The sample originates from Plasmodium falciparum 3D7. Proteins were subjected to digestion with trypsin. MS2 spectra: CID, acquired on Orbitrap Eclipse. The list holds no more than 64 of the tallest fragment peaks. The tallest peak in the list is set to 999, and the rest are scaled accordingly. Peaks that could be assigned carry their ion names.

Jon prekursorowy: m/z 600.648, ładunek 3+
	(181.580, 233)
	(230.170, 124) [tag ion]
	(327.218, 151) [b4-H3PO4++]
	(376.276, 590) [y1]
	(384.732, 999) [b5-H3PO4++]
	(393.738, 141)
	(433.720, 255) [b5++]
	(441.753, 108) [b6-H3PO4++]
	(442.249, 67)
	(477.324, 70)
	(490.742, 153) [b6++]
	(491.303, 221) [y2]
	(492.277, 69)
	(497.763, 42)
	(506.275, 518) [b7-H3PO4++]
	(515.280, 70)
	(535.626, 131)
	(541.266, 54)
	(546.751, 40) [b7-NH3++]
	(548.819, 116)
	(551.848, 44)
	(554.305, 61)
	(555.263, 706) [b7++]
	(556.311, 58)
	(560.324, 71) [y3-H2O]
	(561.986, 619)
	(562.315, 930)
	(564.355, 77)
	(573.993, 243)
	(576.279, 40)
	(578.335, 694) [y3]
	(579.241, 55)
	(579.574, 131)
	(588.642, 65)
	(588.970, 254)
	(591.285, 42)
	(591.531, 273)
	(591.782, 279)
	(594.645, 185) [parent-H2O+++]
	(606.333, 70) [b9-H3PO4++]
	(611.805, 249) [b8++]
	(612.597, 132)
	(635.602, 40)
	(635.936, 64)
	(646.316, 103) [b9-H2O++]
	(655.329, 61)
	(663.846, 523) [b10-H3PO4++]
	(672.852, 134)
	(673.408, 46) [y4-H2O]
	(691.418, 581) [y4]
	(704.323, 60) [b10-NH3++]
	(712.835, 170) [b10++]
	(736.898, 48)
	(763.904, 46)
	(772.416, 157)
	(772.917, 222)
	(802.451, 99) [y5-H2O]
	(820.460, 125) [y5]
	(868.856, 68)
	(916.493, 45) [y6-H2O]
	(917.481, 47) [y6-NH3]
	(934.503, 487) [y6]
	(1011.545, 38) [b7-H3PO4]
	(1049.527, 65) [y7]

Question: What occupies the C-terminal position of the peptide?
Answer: Lysine, K.

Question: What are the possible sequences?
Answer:
#1 [TMT6plex]-VRVS[Phospho]DNELSDK[TMT6plex], probability 99%

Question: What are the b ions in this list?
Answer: b5, b6, b7, b8 and b10.

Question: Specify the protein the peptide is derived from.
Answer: Eukaryotic translation initiation factor 3 subunit B (PF3D7_0517700, Q8I3T1), residues 2 to 12.

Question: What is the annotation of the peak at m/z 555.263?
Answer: The ion b7++ accounts for m/z 555.263: the first 7 residues (VRVSDNE), charge 2+.